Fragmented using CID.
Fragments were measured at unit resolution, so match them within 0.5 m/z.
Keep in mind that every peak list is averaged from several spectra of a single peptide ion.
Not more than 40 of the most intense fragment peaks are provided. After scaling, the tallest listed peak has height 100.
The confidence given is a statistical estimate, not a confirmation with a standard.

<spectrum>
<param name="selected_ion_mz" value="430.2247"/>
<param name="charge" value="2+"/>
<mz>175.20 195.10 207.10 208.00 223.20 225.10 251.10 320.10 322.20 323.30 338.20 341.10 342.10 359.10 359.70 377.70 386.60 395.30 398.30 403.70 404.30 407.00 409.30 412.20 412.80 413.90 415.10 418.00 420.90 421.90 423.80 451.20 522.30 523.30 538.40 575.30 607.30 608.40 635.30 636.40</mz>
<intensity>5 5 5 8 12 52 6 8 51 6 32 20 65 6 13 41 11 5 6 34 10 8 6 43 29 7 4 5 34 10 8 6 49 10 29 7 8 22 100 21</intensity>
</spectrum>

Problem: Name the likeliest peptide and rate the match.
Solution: SHLAEFR - high

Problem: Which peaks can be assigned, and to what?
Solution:
- y1, 175.20
- b2-18, 207.10
- b2, 225.10
- b3-18, 320.10
- y2, 322.20
- b3, 338.20
- b4, 409.30
- parent-18^2+, 420.90
- y3, 451.20
- y4, 522.30
- y4 iso1, 523.30
- b5, 538.40
- y5, 635.30
- y5 iso1, 636.40

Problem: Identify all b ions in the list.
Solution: b2, b3, b4 and b5.

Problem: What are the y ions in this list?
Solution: y1, y2, y3, y4 and y5.

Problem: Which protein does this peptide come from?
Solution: 5-demethoxyubiquinone hydroxylase, mitochondrial (coq7, O74826), residues 167 to 173.

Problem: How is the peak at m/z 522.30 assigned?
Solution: m/z: 522.30 | Ion: y4 | Description: the last 4 residues (AEFR), charge 1+